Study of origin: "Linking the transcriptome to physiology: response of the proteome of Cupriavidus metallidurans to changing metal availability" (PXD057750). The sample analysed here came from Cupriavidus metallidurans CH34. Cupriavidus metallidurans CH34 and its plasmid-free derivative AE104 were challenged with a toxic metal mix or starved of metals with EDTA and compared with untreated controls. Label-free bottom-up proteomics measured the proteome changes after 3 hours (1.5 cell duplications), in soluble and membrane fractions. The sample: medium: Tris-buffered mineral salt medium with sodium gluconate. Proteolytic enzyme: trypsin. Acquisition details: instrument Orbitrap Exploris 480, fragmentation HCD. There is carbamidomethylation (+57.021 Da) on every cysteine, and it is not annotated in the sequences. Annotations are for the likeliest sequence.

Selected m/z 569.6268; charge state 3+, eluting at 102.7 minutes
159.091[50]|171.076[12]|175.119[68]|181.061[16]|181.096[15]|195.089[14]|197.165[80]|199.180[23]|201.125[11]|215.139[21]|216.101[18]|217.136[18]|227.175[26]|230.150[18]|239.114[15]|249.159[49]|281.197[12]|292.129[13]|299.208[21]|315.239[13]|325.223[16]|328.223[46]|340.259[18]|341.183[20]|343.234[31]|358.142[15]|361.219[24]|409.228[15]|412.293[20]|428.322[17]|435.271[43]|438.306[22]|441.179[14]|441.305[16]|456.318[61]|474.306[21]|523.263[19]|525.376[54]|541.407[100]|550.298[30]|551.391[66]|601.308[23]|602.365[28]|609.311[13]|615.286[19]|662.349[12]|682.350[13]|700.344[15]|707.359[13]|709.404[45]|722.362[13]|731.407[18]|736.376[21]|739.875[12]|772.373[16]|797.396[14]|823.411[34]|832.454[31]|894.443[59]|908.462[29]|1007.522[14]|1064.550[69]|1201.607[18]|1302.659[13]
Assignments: 159.091 Imm-W; 175.119 y1; 249.159 a2; 435.271 y3; 550.298 y4; 601.308 y10(2+); 700.344 b6; 736.376 y5; 797.396 y13(2+); 823.411 y6; 894.443 y7; 1007.522 y8; 1064.550 y9; 1201.607 y10; 1302.659 y11
Rank 1: IYQTHGIASWDFLR
Conf.: 99%
Mods: none; Formula: C80H115N21O21; Error: +0.5 ppm; Matched intensity: 30%; Backbone bonds with an ion: 11 of 13; Species: Cupriavidus metallidurans; Observed mass: 1705.859 Da; Order taken from the database: Y2-Q3, F12-L13